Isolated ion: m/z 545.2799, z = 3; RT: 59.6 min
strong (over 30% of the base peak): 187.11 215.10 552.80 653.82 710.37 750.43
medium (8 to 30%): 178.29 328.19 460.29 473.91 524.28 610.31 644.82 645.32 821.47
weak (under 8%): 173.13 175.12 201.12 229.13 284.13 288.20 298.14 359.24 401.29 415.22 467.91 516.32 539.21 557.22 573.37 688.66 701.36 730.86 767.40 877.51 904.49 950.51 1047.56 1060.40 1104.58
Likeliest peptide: DVISDGPEAPHDILR (near certain)
Calculated monoisotopic mass: 1632.8107 Da
Intensity explained: 88%
Source protein: DNA-directed RNA polymerase subunit beta' (rpoC, P0A8T8)
Location: 1208-1222
Observed mass: 1632.818 Da
Residues whose order the peaks leave open: D1-V2, P10-H11
Interpreted peaks: internal-IS-CO (173.13), y1 (175.12), a2 (187.11), internal-IS (201.12), b2 (215.10), internal-GPE (284.13), y2 (288.20), internal-PEA (298.14), b3 (328.19), y3 (401.29), b4 (415.22), y13 3+ (473.91), y4 (516.32), y9 2+ (524.28), y10 2+ (552.80), y11 2+ (610.31), y12-H2O 2+ (644.82), y12-H2O 2+ M+1 (645.32), y12 2+ (653.82), y13-H2O 2+ (701.36), y13 2+ (710.37), y6 (750.43), y7 (821.47), y8 (950.51), y9 (1047.56), y10 (1104.58)

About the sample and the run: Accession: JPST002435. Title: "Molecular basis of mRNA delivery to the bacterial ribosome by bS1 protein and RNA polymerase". The specimen is from Escherichia coli. The digesting enzyme was trypsin. Instrument used: Orbitrap Fusion Lumos. Fragmentation used: HCD.